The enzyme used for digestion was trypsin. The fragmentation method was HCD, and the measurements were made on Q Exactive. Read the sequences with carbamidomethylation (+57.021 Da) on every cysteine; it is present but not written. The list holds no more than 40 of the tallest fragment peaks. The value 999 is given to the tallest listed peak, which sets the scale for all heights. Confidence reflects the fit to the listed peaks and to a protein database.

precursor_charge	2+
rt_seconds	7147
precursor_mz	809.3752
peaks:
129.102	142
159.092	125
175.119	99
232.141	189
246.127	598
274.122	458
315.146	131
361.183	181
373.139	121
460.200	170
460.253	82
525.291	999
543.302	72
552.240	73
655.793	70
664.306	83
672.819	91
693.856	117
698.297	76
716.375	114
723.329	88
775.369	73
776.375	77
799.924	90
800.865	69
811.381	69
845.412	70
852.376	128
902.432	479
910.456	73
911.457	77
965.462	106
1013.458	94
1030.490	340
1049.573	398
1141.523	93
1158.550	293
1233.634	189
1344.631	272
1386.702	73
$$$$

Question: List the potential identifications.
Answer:
#1 CIWQQGEQQVEGR, very strong

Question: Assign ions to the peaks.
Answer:
175.119 y1
232.141 y2
361.183 y3
460.253 y4
716.375 y6
845.412 y7
902.432 y8
1030.490 y9
1158.550 y10
1344.631 y11
672.819 y11++
274.122 b2
460.200 b3
1013.458 y9-NH3
1141.523 y10-NH3
664.306 y11-NH3++
246.127 a2
800.865 parent-NH3++
315.146 internal WQ
159.092 imm W

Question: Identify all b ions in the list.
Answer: b2 and b3.

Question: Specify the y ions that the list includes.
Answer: y1, y2, y3, y4, y6, y7, y8, y9, y10 and y11.